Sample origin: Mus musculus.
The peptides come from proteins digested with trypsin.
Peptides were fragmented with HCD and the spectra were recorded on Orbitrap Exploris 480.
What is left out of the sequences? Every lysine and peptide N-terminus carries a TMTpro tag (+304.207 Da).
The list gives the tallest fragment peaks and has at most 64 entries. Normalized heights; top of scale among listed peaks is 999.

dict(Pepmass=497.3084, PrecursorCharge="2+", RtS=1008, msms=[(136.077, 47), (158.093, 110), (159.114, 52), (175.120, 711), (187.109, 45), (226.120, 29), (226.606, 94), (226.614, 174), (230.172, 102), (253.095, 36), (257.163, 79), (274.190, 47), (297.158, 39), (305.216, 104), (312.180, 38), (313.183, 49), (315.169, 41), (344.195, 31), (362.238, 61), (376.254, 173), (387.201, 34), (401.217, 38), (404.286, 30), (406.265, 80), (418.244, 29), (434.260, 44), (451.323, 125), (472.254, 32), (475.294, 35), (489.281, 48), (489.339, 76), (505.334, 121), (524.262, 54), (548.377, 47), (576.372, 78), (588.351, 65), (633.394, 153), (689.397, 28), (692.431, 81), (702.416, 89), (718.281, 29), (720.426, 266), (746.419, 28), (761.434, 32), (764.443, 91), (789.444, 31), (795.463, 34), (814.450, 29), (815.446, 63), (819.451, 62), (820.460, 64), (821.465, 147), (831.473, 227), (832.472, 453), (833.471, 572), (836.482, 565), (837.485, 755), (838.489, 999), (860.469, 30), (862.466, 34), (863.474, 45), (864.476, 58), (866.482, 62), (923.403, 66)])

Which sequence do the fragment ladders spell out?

The neutral mass is 992.602 Da for the 2+ precursor at m/z 497.3084.

y ions: C-terminus first, starting mass water plus a proton (19.018):
y1 175.120: +156.102 = R
y2 274.190: +99.070 = V
y4 418.244: +144.054 = a gap that could be G + S
y5 489.281: +71.037 = A
y6 588.351: +99.070 = V
From the end of the y ladder to the whole peptide (MH+): 405.26 = T with the terminal +304.21

b series, N-terminal end first, starting from the mass of a proton (1.007):
b1 406.265: +405.258 = T with the terminal +304.21
b2 505.334: +99.069 = V
b3 576.372: +71.038 = A
b4 633.394: +57.022 = G
b5 720.426: +87.032 = S
Spacing between the final b ion and MH+ minus water: 255.17 = a gap that could be R + V

Sequence matched: TVAGSVR (theoretical mass 992.594 Da).

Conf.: very high
Fragment assignments: y1-NH3 158.093, y1 175.120, y2-NH3 257.163, y2 274.190, tag ion 305.216, int(VAGS) 315.169, y3-NH3 344.195, y4-NH3 401.217, b1 406.265, y4 418.244, y5-NH3 472.254, y5 489.281, b2 505.334, a3 548.377, b3 576.372, y6 588.351, b4 633.394, a5 692.431, b5-H2O 702.416, b5 720.426